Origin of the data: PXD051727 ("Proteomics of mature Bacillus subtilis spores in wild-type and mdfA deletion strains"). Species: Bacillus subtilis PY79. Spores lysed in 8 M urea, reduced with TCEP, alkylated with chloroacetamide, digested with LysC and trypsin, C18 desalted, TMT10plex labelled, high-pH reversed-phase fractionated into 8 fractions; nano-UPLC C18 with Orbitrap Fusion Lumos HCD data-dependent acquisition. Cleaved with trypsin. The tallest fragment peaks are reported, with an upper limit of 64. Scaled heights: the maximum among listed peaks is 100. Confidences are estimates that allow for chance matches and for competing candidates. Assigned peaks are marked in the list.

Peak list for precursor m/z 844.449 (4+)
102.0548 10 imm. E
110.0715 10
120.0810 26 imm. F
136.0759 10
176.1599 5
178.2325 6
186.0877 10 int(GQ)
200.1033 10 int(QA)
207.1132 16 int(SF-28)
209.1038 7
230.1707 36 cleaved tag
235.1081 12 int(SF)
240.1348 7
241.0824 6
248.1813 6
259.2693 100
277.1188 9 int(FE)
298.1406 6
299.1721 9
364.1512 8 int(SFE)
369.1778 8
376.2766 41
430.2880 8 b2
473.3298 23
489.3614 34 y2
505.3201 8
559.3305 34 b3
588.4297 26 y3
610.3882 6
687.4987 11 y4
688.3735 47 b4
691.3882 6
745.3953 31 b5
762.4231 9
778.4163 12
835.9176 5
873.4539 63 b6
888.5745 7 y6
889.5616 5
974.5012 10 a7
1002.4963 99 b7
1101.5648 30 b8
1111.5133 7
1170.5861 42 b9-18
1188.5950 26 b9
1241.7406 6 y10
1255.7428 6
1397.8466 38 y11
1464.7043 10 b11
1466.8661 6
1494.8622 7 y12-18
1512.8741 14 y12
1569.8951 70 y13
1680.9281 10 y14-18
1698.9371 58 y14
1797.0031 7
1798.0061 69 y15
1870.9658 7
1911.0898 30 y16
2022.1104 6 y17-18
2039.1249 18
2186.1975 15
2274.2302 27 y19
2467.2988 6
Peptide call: [TMT6plex]-SLEEGQEVSFEIVEGN[Deamidated]RGPQASNVVK[TMT6plex]L (prob. 0.90); alternatively [TMT6plex]-SLEEGQEVSFEIVEGNRGPQASN[Deamidated]VVK[TMT6plex]L (prob. 0.05)
PTMs: a TMT 6/10/11-plex tag on the N-terminus, deamidation on N16 and a TMT 6/10/11-plex tag on K26
Chemical formula: C141[13C]8H242N36[15N]2O50
Theoretical neutral mass: 3373.7771 Da
Bonds covered: 19 of 26
Protein match: Cold shock protein CspD (cspD, P51777)